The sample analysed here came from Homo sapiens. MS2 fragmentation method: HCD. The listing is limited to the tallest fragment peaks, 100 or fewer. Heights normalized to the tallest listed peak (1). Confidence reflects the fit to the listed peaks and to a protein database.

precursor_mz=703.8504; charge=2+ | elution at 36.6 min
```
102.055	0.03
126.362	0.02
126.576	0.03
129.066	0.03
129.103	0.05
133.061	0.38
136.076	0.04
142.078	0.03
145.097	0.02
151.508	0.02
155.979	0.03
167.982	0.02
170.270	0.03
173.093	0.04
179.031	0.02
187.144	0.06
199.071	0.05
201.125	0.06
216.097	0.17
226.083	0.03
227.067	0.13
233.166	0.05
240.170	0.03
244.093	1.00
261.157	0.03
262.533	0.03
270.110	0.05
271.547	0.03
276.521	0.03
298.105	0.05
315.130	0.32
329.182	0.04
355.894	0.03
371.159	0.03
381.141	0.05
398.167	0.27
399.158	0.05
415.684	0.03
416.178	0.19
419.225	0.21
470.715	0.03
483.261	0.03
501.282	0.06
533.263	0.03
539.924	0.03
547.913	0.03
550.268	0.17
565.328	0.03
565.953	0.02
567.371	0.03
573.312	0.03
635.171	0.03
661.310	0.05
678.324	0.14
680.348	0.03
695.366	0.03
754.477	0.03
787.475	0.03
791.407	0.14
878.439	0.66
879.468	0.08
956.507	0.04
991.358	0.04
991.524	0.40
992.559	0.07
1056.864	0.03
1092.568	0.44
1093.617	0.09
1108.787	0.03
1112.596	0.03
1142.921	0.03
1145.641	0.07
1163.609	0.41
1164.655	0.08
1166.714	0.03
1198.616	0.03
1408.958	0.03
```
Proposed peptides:
- DQATISLQMGTNK, probability 0.99
Formula: C57H99N17O22S; Precursor error: -0.6 ppm; Cleavages seen: 9 of 12; Protein match: Calponin-1 (CNN1, P51911); Protein positions: 200-212; Neutral mass: 1405.686 Da; Stretches of unproven order: D1-Q2, G10-T11, N12-K13
Peaks accounted for:
| m/z | ion |
|---|---|
| 129.10 | y1-H2O |
| 145.10 | internal-AT-CO |
| 173.09 | internal-AT |
| 201.13 | internal-IS |
| 216.10 | a2 |
| 226.08 | b2-H2O |
| 227.07 | b2-NH3 |
| 244.09 | b2 |
| 261.16 | y2 |
| 298.11 | b3-NH3 |
| 315.13 | b3 |
| 329.18 | internal-SLQ |
| 398.17 | b4-H2O |
| 416.18 | b4 |
| 419.23 | y4 |
| 550.27 | y5 |
| 678.32 | y6 |
| 791.41 | y7 |
| 878.44 | y8 |
| 991.52 | y9 |
| 1092.57 | y10 |
| 1163.61 | y11 |